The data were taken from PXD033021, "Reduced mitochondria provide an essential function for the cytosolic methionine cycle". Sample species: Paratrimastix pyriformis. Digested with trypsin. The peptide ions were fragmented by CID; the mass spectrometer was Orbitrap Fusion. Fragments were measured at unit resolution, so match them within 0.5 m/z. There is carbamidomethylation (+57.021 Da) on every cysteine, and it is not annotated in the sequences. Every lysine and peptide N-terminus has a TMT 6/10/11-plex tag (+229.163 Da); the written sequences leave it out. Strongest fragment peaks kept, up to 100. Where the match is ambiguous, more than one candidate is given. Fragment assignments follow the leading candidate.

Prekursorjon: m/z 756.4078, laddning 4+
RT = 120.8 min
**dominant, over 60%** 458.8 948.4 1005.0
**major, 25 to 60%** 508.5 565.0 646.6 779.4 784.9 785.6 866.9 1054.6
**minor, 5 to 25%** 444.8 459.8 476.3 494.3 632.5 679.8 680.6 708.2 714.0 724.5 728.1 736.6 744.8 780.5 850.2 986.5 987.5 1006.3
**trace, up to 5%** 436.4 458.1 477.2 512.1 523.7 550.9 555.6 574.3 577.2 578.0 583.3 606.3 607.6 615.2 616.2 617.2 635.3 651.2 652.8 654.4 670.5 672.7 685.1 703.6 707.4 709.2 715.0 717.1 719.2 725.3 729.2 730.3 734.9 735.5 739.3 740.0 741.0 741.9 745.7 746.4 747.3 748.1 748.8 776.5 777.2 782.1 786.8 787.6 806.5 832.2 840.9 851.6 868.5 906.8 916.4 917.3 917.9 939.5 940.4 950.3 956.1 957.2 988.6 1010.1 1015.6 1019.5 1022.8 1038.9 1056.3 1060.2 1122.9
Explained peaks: 986.5 (y9), 736.6 (y11^2 +QK), 784.9 (y12^2 +P), 866.9 (y13^2 +Y), 948.4 (y14^2 +Y), 1005.0 (y15^2 +L), 850.2 (y20^3), 476.3 (b2 +MD), 708.2 (b4 +TM), 779.4 (b5 +A), 916.4 (b6 +H), 458.8 (b6^2), 508.5 (b7^2 +V), 565.0 (b8^2 +L), 646.6 (b9^2 +Y), 679.8 (b13^3), 728.1 (b10^2 or y11-NH3^2), 477.2 (b2 iso1), 709.2 (b4 iso1), 780.5 (b5 iso1), 917.3 (b6 iso1), 987.5 (y9 iso1)
Sequences that fit:
  MDTMAHVLYYPQKPLGITQAMR: 0.99
Formula: C130[13C]8H222N32[15N]2O35S3 | Error: +0.4 ppm | Matched intensity: 67% | Bond coverage: 10 of 21 | Organism: Paratrimastix pyriformis